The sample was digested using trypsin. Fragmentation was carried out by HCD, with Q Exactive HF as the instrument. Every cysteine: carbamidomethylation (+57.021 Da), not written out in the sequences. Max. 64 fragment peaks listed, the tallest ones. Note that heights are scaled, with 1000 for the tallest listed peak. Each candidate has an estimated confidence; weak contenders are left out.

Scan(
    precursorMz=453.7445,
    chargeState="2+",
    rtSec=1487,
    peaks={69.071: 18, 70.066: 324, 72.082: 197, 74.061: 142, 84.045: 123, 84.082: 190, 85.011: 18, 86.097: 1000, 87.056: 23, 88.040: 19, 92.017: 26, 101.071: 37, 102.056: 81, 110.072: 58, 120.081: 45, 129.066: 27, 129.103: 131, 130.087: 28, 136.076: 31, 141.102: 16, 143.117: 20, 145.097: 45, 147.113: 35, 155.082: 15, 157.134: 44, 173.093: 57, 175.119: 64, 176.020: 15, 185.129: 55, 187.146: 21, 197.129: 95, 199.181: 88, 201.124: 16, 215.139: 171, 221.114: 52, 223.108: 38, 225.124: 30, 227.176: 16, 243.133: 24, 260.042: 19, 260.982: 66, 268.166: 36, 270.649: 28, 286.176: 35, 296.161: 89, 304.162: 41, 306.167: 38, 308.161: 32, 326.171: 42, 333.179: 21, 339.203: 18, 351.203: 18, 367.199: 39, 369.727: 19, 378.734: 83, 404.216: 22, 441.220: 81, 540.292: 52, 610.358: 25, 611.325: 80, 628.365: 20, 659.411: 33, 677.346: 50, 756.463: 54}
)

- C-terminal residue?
  R, that is, arginine.

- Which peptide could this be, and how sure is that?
  #1 [Gln->pyro-Glu]-QALAVHER | near certain

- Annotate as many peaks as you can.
  imm. V = 72.082, a1 = 84.045, imm. L/I = 86.097, imm. Q = 101.071, imm. E = 102.056, imm. H = 110.072, a2 = 155.082, internal-AL-CO = 157.134, y1 = 175.119, internal-AL = 185.129, a3 = 268.166, y4^2 = 270.649, b3 = 296.161, y2 = 304.162, y5^2 = 306.167, a4 = 339.203, b4 = 367.199, y3 = 441.220, y4 = 540.292, y5 = 611.325